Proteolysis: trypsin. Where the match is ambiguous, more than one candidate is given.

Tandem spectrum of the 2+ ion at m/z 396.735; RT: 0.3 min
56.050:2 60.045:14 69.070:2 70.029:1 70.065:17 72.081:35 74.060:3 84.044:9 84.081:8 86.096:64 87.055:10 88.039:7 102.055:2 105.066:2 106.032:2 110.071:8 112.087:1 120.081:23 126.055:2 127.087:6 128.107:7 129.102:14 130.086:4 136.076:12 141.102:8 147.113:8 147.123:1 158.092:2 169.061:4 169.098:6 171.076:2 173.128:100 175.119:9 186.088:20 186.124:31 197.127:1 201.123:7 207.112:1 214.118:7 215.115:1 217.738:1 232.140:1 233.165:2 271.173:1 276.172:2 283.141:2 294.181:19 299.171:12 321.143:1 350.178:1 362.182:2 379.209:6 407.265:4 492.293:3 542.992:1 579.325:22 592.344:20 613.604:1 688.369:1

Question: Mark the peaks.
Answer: 173.128 [a2], 86.096 [immonium L/I], 120.081 [immonium F], 186.088 [internal GQ], 592.344 [y5], 294.181 [y2], 60.045 [a1], 129.102 [y1-H2O], 299.171 [internal IGQ], 84.044 [immonium Q-NH3], 84.081 [immonium K-NH3], 147.113 [y1], 201.123 [b2], 130.086 [y1-NH3], 407.265 [y3], 158.092 [internal GQ-CO], 276.172 [y2-H2O]

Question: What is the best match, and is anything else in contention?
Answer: SIGQIFK (0.90)